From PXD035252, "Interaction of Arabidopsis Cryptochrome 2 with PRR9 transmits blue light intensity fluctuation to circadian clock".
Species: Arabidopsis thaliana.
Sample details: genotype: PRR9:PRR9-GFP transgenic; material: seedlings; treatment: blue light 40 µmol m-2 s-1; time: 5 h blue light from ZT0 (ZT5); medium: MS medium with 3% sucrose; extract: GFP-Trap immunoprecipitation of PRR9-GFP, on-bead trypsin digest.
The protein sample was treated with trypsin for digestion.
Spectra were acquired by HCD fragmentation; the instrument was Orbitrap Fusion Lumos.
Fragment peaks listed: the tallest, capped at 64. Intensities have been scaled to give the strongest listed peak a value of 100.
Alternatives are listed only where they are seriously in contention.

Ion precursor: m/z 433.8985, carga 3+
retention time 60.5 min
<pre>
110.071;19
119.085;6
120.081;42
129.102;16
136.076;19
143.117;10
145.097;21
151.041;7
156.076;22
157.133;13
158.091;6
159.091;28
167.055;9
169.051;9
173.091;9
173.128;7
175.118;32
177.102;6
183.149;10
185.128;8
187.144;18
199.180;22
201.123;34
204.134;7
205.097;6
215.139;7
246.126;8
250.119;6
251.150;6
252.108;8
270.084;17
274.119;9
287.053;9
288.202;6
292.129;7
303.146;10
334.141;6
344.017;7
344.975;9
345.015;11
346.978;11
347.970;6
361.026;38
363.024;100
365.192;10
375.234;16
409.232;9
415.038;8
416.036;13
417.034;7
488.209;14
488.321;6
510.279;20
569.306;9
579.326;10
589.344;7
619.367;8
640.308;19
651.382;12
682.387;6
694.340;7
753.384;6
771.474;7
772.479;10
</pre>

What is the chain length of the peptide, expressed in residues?
Residues: 11.

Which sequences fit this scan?
LNHLQDGFSLR
Probability: 0.99

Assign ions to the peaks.
110.071 = immonium H, 120.081 = immonium F, 158.091 = y1-17, 175.118 = y1, 288.202 = y2, 365.192 = b3, 375.234 = y3, 579.326 = y5

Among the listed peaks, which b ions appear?
b3.